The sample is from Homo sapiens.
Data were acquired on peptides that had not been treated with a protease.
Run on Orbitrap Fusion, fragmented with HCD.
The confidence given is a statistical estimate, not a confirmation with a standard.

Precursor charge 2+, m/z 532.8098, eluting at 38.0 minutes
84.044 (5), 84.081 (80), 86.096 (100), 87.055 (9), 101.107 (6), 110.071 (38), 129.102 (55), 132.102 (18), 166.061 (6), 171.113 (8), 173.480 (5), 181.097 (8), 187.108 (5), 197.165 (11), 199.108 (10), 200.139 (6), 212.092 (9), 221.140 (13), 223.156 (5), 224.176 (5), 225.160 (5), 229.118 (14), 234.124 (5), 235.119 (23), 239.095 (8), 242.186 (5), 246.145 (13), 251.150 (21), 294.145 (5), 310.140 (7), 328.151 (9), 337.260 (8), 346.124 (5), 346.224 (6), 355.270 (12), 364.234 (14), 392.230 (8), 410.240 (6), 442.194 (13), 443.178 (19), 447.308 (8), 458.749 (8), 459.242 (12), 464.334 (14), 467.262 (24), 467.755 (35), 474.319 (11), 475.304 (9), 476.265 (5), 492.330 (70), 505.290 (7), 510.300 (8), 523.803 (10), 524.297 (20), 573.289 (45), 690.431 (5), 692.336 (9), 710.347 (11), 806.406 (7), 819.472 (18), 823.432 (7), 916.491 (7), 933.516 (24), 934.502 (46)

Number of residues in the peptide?
Length: 9 residues.

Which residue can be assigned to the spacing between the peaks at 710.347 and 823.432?
The residue matching the gap of 113.085 is leucine or isoleucine (L/I), residue mass 113.084.

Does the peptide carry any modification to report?
No, none.

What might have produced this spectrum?
#1 KLIHPTENI - 0.99

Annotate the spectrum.
84.04 (imm(E-H2O)) | 84.08 (imm(K-NH3)) | 86.10 (imm(L/I)) | 87.06 (imm(N)) | 101.11 (a1) | 110.07 (imm(H)) | 132.10 (y1) | 171.11 (int. PT-CO) | 181.10 (int. PT-H2O) | 199.11 (int. PT) | 223.16 (int. IH-CO) | 224.18 (b2-H2O) | 225.16 (b2-NH3) | 229.12 (y2-NH3) | 235.12 (int. HP) | 242.19 (b2) | 246.15 (y2) | 251.15 (int. IH) | 310.14 (int. PTE-H2O) | 328.15 (int. PTE) | 337.26 (b3-H2O) | 355.27 (b3) | 364.23 (int. LIH) | 410.24 (b7++) | 442.19 (int. PTEN) | 458.75 (b8-NH3++) | 464.33 (a4) | 467.26 (b8++) | 474.32 (b4-H2O) | 475.30 (b4-NH3) | 492.33 (b4) | 523.80 (parent-H2O++) | 524.30 (parent-NH3++) | 573.29 (y5) | 690.43 (b6) | 692.34 (y6-H2O) | 710.35 (y6) | 806.41 (y7-NH3) | 819.47 (b7) | 823.43 (y7) | 916.49 (b8-NH3) | 933.52 (b8)